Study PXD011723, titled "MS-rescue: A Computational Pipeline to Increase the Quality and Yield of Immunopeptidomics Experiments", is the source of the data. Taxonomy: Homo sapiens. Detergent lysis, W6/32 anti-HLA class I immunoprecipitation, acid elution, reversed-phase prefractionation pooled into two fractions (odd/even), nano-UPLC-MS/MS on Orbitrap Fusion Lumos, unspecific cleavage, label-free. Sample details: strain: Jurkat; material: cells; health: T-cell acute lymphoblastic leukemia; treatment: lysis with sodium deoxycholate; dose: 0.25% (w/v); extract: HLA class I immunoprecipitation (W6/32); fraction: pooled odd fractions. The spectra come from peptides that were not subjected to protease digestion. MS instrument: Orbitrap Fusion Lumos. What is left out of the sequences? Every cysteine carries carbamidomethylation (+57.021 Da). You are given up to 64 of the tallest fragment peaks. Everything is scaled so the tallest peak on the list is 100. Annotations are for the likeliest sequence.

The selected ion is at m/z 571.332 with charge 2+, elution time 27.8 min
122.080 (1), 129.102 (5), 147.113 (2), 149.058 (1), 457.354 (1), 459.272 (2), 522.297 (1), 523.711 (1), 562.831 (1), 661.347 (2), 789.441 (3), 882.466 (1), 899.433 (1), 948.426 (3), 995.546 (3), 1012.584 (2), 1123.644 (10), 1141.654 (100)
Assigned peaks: {"y1-H2O": 129.102, "y1": 147.113, "y8²⁺": 459.272, "y6": 661.347, "y7": 789.441, "b8": 882.466, "b9": 995.546, "precursor": 1141.654}
Possible identities:
- [Gln->pyro-Glu]-QLKKENGTLK (90%)
Modifications: cyclisation to pyroglutamate on the N-terminus
Molecular formula: C50H88N14O16
Order taken from the database: Q1-L2, E5-T8